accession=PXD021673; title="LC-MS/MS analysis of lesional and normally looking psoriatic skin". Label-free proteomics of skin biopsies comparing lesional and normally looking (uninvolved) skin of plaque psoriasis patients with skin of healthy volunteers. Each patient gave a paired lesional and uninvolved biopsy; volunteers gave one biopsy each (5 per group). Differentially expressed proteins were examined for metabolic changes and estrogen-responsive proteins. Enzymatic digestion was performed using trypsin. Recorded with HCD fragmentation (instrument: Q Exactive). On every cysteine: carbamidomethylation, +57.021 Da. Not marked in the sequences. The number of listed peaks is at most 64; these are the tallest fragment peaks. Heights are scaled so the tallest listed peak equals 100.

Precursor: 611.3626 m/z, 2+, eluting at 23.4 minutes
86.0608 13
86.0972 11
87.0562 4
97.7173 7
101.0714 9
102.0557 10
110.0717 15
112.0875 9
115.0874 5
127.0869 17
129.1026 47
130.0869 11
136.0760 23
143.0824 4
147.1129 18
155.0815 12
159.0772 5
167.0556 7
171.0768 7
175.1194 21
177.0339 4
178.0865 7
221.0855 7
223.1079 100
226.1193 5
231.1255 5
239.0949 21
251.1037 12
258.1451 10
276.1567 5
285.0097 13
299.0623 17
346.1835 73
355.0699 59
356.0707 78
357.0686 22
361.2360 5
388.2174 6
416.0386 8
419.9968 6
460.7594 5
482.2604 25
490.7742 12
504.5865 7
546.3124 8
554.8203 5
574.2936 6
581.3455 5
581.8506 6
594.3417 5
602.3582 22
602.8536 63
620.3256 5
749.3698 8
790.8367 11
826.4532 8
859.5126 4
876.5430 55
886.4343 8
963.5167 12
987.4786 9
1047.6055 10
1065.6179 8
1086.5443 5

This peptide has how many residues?
10 residues.

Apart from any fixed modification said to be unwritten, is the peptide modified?
No, there is none to report.

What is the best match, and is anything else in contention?
1) IKHLRLDGNR (0.99)

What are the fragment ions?
mz,ion
86.10,imm L/I
87.06,imm N
110.07,imm H
112.09,imm R-NH3
175.12,y1
346.18,y3
361.24,b3-H2O
482.26,y8-NH3++
490.77,y8++
546.31,y9-NH3++
554.82,y9++
574.29,y5
602.36,parent-H2O++
602.85,parent-NH3++
826.45,y7-NH3
859.51,b7-NH3
876.54,b7
963.52,y8-NH3
1047.61,b9